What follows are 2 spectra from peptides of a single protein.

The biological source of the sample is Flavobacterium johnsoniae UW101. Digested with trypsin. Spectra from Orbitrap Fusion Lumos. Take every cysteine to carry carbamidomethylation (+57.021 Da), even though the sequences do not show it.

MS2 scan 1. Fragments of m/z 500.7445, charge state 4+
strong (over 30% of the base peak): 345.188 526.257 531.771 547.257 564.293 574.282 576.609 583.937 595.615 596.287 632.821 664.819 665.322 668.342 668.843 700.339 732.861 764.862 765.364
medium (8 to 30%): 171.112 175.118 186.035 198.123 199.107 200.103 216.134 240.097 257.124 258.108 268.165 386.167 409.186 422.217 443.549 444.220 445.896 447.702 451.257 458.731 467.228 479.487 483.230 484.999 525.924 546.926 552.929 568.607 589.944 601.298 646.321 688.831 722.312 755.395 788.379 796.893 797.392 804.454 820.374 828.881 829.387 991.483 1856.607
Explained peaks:
y1 +R: 175.118
y3 +M(+15.99)S: 409.186
y6 +PTD: 722.312
y9++ +AIR: 531.771
y10++ +E: 596.287
y11++ +H: 664.819
y11+++: 443.549
y12++ +A: 700.339
y12+++: 467.228
y13++ +E: 764.862
y14+++ +Q: 552.929
y15+++ +A: 576.609
y16+++ +G: 595.615
b2 +SK: 216.134
b6: 601.298
y3-CH4SO: 345.188
y10-CH4SO++: 564.293
y11-CH4SO++: 632.821
y12-CH4SO++: 668.342
y13-CH4SO++: 732.861
y14-NH3++: 820.374
b2-H2O: 198.123
b2-NH3: 199.107
internal-GAQ: 257.124
internal-GAQE: 386.167
y11++ 13C: 665.322
y12-CH4SO++ 13C: 668.843
y13++ 13C: 765.364
Plausible peptides:
- SKGAQEAHEAIRPTDM(+15.99)SR, near certain, 99%

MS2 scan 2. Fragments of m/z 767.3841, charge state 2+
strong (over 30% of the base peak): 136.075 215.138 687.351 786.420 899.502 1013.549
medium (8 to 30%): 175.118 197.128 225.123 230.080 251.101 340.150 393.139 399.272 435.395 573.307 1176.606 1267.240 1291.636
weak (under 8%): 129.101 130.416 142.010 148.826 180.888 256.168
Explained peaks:
y1 +R: 175.118
y5: 573.307
y6 +N: 687.351
y7 +V: 786.420
y8 +L: 899.502
y9 +N: 1013.549
y10 +Y: 1176.606
y11 +D: 1291.636
b2-H2O: 225.123
b3-H2O: 340.150
a2: 215.138
internal-DYN: 393.139
immonium Y: 136.075
Plausible peptides:
- EIDYNLVNAQQAR, near certain, 99%

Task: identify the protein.
DNA topoisomerase 1 (topA, A5FIU3).

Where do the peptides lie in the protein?
EIDYNLVNAQQAR (127-139), SKGAQEAHEAIRPTDMSR (322-339).

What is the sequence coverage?
31 of 839 amino acid residues (4%).